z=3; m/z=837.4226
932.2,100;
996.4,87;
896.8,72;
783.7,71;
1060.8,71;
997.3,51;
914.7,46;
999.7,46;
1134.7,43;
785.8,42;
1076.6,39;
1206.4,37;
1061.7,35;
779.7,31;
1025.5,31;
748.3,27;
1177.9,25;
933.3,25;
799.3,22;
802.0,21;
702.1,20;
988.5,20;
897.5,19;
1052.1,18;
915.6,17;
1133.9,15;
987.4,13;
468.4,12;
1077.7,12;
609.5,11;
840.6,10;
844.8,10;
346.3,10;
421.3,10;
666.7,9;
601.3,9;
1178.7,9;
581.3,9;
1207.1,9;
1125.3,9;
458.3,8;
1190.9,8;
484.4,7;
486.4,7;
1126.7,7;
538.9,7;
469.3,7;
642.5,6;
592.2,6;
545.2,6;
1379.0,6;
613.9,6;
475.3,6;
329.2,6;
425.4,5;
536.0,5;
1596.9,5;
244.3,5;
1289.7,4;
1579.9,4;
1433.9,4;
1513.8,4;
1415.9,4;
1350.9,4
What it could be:
  VGSFEQALIAYFNRDHAELMAK [very strong]
PTMs: none | Molecular formula: C113H172N30O33S | Theoretical neutral mass: 2509.2424 Da | Explained intensity: 55% | Neutral mass: 2509.246 Da | Order taken from the database: F12-N13, D15-K22
Ion assignments:
932.2,100 y16^2;
996.4,87 y17^2;
896.8,72 y15^2;
783.7,71 y13^2;
1060.8,71 y18^2;
997.3,51 n/a;
914.7,46 y8;
999.7,46 n/a;
1134.7,43 n/a;
785.8,42 y20^3;
1076.6,39 n/a;
1206.4,37 y21^2;
1061.7,35 n/a;
779.7,31 n/a;
1025.5,31 n/a;
748.3,27 y12^2;
1177.9,25 y20^2;
933.3,25 n/a;
799.3,22 y7 or b14^2;
802.0,21 n/a;
702.1,20 n/a;
988.5,20 a10;
897.5,19 y8-17;
1052.1,18 n/a;
915.6,17 y8+i;
1133.9,15 y19^2;
987.4,13 y17-18^2 or y17-17^2;
468.4,12 n/a;
1077.7,12 n/a;
609.5,11 n/a;
840.6,10 n/a;
844.8,10 n/a;
346.3,10 n/a;
421.3,10 n/a;
666.7,9 y11^2;
601.3,9 n/a;
1178.7,9 n/a;
581.3,9 b11-18^2;
1207.1,9 n/a;
1125.3,9 y19-18^2;
458.3,8 n/a;
1190.9,8 n/a;
484.4,7 n/a;
486.4,7 n/a;
1126.7,7 n/a;
538.9,7 n/a;
469.3,7 n/a;
642.5,6 n/a;
592.2,6 n/a;
545.2,6 n/a;
1379.0,6 n/a;
613.9,6 n/a;
475.3,6 n/a;
329.2,6 n/a;
425.4,5 n/a;
536.0,5 y9^2;
1596.9,5 b14;
244.3,5 b3;
1289.7,4 n/a;
1579.9,4 n/a;
1433.9,4 n/a;
1513.8,4 n/a;
1415.9,4 n/a;
1350.9,4 n/a

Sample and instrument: Protein digestion was performed with trypsin. The instrument was LTQ Orbitrap Velos. Fragment masses are of low resolution, good to about 0.5 m/z.